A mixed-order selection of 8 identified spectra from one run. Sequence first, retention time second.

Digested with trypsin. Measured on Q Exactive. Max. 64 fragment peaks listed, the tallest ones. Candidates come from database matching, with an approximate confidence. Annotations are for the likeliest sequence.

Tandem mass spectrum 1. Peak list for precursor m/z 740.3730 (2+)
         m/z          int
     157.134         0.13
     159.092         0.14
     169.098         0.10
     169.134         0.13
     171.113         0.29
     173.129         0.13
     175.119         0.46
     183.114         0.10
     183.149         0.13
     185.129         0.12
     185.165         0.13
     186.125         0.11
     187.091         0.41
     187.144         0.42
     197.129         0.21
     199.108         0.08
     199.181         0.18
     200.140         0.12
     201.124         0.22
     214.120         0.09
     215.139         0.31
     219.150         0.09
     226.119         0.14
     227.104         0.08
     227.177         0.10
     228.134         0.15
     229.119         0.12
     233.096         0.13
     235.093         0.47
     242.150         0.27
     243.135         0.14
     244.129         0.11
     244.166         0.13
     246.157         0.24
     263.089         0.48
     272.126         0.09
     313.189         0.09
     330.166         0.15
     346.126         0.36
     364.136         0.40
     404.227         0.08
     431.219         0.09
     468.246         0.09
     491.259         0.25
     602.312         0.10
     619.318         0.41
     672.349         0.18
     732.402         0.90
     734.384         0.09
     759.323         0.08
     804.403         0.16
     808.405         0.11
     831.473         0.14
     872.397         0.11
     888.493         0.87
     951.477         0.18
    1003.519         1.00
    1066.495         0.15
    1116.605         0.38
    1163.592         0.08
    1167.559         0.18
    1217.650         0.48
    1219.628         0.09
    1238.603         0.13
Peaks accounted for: {"175.119": "y1", "404.227": "y3", "491.259": "y4", "619.318": "y5", "732.402": "y6", "831.473": "y7", "888.493": "y8", "1003.519": "y9", "1116.605": "y10", "1217.650": "y11", "263.089": "b2", "364.136": "b3", "346.126": "b3-H2O", "235.093": "a2", "187.144": "internal TL-CO", "197.129": "internal TL-H2O", "201.124": "internal LD-CO", "215.139": "internal TL", "229.119": "internal LD", "233.096": "internal MT", "242.150": "internal IQ", "272.126": "internal DGV", "330.166": "internal TLD"}
Putative peptide: MMTLDGVIQSTQR
Match confidence: very strong, 99%
RT: 99.8 min

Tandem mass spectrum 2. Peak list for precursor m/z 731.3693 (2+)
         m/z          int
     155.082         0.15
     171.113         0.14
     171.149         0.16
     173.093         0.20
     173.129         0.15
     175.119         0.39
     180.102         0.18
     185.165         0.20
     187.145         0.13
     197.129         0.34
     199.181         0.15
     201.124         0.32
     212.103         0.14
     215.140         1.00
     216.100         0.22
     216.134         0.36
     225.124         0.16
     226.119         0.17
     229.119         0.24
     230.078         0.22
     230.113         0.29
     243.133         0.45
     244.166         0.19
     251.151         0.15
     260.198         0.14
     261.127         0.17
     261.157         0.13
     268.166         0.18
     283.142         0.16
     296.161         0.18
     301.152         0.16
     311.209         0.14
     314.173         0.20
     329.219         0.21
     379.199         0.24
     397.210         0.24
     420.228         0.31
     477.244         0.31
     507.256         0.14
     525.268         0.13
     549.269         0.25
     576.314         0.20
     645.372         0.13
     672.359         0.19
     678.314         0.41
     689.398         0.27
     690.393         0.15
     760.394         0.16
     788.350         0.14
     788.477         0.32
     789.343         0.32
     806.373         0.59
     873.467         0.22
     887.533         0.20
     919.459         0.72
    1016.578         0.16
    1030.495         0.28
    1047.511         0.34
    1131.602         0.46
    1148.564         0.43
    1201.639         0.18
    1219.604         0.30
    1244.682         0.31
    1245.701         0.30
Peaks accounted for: {"260.198": "y2", "420.228": "y3", "549.269": "y4", "678.314": "y5", "806.373": "y6", "919.459": "y7", "1047.511": "y8", "1148.564": "y9", "1219.604": "y10", "243.133": "b2", "314.173": "b3", "789.343": "y6-NH3", "1030.495": "y8-NH3", "225.124": "b2-H2O", "296.161": "b3-H2O", "397.210": "b4-H2O", "525.268": "b5-H2O", "215.140": "a2", "155.082": "internal AT-H2O", "173.093": "internal AT", "212.103": "internal TQ-H2O", "230.113": "internal TQ", "283.142": "internal ATQ-H2O", "301.152": "internal ATQ"}
Putative peptide: ELATQIQEEC(cam)IK
Match confidence: very strong, 99%
Probably co-isolated: SKIDEVVLVGGSTR, 2+, precursor 730.41. Ions: y1 175.119, b2 216.134, b3 329.219, y5 477.244, y6 576.314, b6 672.359, y7 689.398, y9 887.533, y10 1016.578, y11 1131.602, y12 1244.682
RT: 63.1 min

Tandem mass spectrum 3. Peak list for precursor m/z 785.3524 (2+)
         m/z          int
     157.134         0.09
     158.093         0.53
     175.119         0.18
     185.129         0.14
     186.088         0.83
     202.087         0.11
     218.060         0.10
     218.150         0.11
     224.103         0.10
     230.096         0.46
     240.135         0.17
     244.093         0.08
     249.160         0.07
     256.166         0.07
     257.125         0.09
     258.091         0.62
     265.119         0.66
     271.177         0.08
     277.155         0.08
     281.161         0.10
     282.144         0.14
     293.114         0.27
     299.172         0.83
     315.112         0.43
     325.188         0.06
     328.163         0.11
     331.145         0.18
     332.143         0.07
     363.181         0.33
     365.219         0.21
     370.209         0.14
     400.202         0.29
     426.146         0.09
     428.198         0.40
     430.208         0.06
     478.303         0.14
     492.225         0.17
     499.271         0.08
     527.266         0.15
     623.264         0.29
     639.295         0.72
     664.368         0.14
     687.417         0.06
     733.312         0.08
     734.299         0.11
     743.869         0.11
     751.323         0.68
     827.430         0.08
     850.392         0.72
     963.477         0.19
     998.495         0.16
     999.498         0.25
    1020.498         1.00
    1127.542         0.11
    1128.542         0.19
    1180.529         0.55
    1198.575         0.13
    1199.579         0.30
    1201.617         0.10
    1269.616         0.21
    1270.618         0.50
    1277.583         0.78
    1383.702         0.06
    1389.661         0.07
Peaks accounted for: {"175.119": "y1", "363.181": "y3", "492.225": "y4", "623.264": "y5", "751.323": "y6", "850.392": "y7", "963.477": "y8", "1020.498": "y9", "1180.529": "y10", "1277.583": "y11", "639.295": "y11++", "293.114": "b2", "158.093": "y1-NH3", "733.312": "y6-H2O", "734.299": "y6-NH3", "265.119": "a2", "218.060": "internal C(cam)G", "230.096": "internal PC(cam)-CO", "258.091": "internal PC(cam)", "315.112": "internal PC(cam)G", "331.145": "internal C(cam)GL", "428.198": "internal PC(cam)GL", "527.266": "internal PC(cam)GLV"}
Putative peptide: YEPC(cam)GLVQMEGMR
Match confidence: very strong, 99%
RT: 88.0 min

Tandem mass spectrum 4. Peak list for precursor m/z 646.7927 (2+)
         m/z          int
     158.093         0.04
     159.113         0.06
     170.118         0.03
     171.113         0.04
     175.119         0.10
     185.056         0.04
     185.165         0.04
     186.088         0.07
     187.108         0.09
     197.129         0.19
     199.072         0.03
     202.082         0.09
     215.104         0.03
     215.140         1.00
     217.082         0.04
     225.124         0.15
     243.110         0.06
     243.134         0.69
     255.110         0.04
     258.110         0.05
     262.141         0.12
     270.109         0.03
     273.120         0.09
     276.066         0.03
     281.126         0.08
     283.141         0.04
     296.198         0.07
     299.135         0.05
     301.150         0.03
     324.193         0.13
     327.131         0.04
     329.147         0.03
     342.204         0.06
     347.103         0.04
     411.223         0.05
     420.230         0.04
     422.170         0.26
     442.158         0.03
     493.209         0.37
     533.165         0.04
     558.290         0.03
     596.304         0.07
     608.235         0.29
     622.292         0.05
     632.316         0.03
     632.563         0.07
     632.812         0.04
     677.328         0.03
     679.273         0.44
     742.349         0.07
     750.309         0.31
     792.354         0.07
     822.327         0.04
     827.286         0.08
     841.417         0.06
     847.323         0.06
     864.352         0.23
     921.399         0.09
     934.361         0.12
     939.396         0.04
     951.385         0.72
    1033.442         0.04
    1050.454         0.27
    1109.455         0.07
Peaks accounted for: {"262.141": "y2", "422.170": "y3", "493.209": "y4", "608.235": "y5", "679.273": "y6", "750.309": "y7", "864.352": "y8", "951.385": "y9", "1050.454": "y10", "243.134": "b2", "342.204": "b3", "847.323": "y8-NH3", "934.361": "y9-NH3", "225.124": "b2-H2O", "324.193": "b3-H2O", "411.223": "b4-H2O", "596.304": "b6-H2O", "215.140": "a2", "158.093": "internal NA-CO", "159.113": "internal VS-CO", "186.088": "internal NA", "187.108": "internal VS", "202.082": "internal SN", "255.110": "internal SNA-H2O", "258.110": "internal AAD", "273.120": "internal SNA", "276.066": "internal C(cam)D", "283.141": "internal VSN-H2O", "301.150": "internal VSN", "329.147": "internal AADA", "347.103": "internal DAC(cam)"}
Putative peptide: ELVSNAADAC(cam)DK
Match confidence: strong, 90%
RT: 33.3 min

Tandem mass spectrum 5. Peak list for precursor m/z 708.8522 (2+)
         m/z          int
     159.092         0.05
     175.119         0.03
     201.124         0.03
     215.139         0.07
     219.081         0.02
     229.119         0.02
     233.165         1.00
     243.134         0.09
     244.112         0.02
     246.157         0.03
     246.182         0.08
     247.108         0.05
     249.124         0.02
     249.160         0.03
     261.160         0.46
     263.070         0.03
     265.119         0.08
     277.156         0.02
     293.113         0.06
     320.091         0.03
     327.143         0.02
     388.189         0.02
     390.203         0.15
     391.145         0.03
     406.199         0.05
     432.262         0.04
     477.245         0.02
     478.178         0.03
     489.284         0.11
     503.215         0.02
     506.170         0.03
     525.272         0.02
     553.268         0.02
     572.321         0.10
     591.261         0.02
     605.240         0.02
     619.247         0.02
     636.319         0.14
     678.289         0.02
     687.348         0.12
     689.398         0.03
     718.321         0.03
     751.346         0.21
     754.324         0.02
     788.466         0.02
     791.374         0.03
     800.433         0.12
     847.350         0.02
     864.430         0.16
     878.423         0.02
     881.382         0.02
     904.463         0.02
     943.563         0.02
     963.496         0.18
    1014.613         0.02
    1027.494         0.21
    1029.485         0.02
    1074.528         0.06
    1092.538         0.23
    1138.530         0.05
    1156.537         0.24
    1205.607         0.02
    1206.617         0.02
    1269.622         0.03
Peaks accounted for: {"246.182": "y2", "432.262": "y3", "489.284": "y4", "636.319": "y5", "751.346": "y6", "864.430": "y7", "1027.494": "y8", "1156.537": "y9", "1269.622": "y10", "261.160": "b2", "390.203": "b3", "553.268": "b4", "572.321": "y5-CH4SO", "687.348": "y6-CH4SO", "800.433": "y7-CH4SO", "963.496": "y8-CH4SO", "1092.538": "y9-CH4SO", "1138.530": "y9-H2O", "233.165": "a2", "525.272": "a4", "201.124": "internal LD-CO", "215.139": "internal LE-CO", "229.119": "internal LD", "243.134": "internal LE", "249.160": "internal YL-CO", "263.070": "internal DM(ox)", "265.119": "internal EY-CO", "277.156": "internal YL", "293.113": "internal EY", "320.091": "internal DM(ox)G", "388.189": "internal LEY-H2O", "391.145": "internal M(ox)GW", "406.199": "internal LEY", "506.170": "internal DM(ox)GW", "159.092": "W immonium"}
Putative peptide: FLEYLDM(ox)GWVK
Match confidence: very strong, 99%
RT: 118.3 min

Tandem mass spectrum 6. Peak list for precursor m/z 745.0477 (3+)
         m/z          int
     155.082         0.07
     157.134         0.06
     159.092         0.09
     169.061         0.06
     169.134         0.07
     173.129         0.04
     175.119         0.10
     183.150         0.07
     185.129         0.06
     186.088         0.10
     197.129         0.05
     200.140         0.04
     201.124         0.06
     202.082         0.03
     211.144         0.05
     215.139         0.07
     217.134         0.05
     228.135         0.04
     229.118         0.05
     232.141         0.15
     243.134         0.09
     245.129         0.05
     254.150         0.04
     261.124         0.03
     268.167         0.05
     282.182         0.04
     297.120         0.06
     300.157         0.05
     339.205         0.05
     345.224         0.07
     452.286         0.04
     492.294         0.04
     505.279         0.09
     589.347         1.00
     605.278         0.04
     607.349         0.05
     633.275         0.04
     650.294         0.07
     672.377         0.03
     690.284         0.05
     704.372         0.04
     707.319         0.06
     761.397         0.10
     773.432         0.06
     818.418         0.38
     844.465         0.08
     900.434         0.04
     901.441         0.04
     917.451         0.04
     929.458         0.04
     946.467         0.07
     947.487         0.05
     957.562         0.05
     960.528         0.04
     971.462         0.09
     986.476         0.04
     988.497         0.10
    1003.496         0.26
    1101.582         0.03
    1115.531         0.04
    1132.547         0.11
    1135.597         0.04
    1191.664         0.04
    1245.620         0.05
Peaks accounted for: {"175.119": "y1", "232.141": "y2", "345.224": "y3", "492.294": "y4", "589.347": "y5", "704.372": "y6", "761.397": "y7", "818.418": "y8", "946.467": "y9", "1003.496": "y10", "1132.547": "y11", "1245.620": "y12", "650.294": "b6", "707.319": "b7", "917.451": "b9", "988.497": "b10", "1101.582": "b11", "929.458": "y9-NH3", "986.476": "y10-NH3", "1115.531": "y11-NH3", "633.275": "b6-NH3", "690.284": "b7-NH3", "900.434": "b9-NH3", "971.462": "b10-NH3", "155.082": "internal GP", "157.134": "internal LA-CO", "183.150": "internal PL-CO", "185.129": "internal LA", "186.088": "internal GQ", "200.140": "internal NI-CO", "202.082": "internal SN", "211.144": "internal PL", "215.139": "internal LE-CO", "217.134": "internal PF-CO", "228.135": "internal NI", "243.134": "internal LE", "245.129": "internal PF", "268.167": "internal IGP", "282.182": "internal PLA", "300.157": "internal LEG", "339.205": "internal GPLA", "901.441": "b9-NH3 13C"}
Putative peptide: FGMSNIGPLALEGQGGDPFLGR
Match confidence: very strong, 99%
RT: 139.0 min

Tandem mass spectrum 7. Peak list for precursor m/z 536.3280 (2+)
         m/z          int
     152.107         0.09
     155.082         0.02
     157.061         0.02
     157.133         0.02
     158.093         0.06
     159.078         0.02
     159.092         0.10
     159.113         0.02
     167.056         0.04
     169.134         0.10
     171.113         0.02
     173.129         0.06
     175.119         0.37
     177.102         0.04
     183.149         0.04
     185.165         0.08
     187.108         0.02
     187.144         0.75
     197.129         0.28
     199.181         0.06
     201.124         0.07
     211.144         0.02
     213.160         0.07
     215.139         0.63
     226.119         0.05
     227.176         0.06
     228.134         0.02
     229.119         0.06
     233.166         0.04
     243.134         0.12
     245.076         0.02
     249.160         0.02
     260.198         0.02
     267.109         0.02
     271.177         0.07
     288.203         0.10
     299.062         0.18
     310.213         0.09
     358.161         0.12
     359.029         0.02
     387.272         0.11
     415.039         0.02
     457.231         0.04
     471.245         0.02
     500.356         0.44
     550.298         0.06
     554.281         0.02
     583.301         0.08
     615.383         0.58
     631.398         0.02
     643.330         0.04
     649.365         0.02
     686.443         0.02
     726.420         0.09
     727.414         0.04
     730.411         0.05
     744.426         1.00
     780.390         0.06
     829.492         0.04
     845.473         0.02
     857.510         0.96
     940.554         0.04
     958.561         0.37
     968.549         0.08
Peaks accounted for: {"175.119": "y1", "288.203": "y2", "387.272": "y3", "500.356": "y4", "615.383": "y5", "744.426": "y6", "857.510": "y7", "958.561": "y8", "215.139": "b2", "158.093": "y1-NH3", "271.177": "y2-NH3", "726.420": "y6-H2O", "940.554": "y8-H2O", "197.129": "b2-H2O", "310.213": "b3-H2O", "554.281": "b5-H2O", "187.144": "a2", "185.165": "internal LV-CO", "201.124": "internal DL-CO", "213.160": "internal LV", "229.119": "internal DL", "243.134": "internal IE", "245.076": "internal ED", "358.161": "internal IED", "457.231": "internal EDLV", "471.245": "internal IEDL"}
Putative peptide: LTIEDLVLR
Match confidence: very strong, 99%
RT: 121.4 min

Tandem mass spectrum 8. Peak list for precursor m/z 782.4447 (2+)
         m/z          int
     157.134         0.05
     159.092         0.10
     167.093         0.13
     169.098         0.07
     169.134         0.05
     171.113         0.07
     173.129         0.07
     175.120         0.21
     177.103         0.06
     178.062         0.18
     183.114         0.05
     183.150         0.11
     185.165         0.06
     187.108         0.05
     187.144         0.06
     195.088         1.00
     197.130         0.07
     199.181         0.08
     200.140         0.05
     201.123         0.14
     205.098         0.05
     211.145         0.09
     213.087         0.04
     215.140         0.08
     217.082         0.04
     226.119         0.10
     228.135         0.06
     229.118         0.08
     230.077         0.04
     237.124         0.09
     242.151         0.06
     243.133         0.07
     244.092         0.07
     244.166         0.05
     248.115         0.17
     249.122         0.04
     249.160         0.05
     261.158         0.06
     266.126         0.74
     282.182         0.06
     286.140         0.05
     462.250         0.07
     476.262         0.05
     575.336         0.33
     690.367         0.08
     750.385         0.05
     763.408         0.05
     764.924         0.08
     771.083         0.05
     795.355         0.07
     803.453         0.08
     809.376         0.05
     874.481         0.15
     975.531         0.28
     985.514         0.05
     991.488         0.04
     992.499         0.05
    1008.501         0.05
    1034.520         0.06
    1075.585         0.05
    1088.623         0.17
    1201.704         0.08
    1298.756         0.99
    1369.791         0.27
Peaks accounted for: {"175.120": "y1", "462.250": "y4", "575.336": "y5", "690.367": "y6", "803.453": "y7", "874.481": "y8", "975.531": "y9", "1088.623": "y10", "1201.704": "y11", "1298.756": "y12", "1369.791": "y13", "195.088": "b2", "266.126": "b3", "476.262": "b5", "248.115": "b3-H2O", "167.093": "a2", "169.098": "internal AP", "171.113": "internal IG", "183.150": "internal PL-CO", "187.144": "internal LT-CO", "197.130": "internal LT-H2O", "201.123": "internal LD-CO", "211.145": "internal PL", "215.140": "internal LT", "229.118": "internal LD", "282.182": "internal APL", "286.140": "internal DIG"}
Putative peptide: GHAPLLTALDIGVMR
Match confidence: very strong, 99%
RT: 114.9 min